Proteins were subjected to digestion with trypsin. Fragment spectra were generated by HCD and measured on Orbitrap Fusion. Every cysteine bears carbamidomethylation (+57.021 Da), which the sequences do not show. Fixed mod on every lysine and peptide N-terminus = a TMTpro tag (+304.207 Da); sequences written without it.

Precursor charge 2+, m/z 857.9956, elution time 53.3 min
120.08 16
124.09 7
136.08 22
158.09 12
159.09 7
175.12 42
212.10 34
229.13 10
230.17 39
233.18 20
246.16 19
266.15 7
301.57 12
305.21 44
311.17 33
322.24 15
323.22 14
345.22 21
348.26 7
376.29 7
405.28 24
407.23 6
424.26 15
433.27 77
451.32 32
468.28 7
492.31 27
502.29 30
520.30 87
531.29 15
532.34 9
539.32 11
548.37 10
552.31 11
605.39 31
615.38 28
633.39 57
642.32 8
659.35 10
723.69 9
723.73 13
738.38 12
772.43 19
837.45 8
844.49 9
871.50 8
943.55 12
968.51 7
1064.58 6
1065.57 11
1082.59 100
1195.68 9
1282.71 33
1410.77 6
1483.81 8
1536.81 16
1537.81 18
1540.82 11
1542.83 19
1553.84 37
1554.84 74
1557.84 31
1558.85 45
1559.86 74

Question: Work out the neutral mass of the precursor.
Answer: 1713.977 Da [(m/z − 1.00728) × 2].

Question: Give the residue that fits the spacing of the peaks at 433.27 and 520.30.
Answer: The peaks are 87.03 apart, matching serine (S) with residue mass 87.03.

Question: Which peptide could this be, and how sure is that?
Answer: QSIPNVLQGEVAR
ID confidence: 99%

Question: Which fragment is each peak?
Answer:
y(1): 175.12
y(2): 246.16
y(3): 345.22
y(5): 531.29
y(6): 659.35
y(7): 772.43
y(8): 871.50
y(10): 1082.59
y(11): 1195.68
y(12): 1282.71
b(1): 433.27
b(2): 520.30
b(3): 633.39
b(5): 844.49
b(6): 943.55
y(1)-NH3: 158.09
y(2)-NH3: 229.13
y(6)-NH3: 642.32
y(9)-NH3: 968.51
y(10)-H2O: 1064.58
y(10)-NH3: 1065.57
b(2)-H2O: 502.29
b(3)-H2O: 615.38
a(1): 405.28
a(2): 492.31
a(3): 605.39
int PN: 212.10
int PNV: 311.17
int IPNV: 424.26
int PNVLQ: 552.31
cleaved tag: 305.21

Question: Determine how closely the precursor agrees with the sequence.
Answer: The mass error is +4.0 ppm, as the calculated m/z is 857.9922.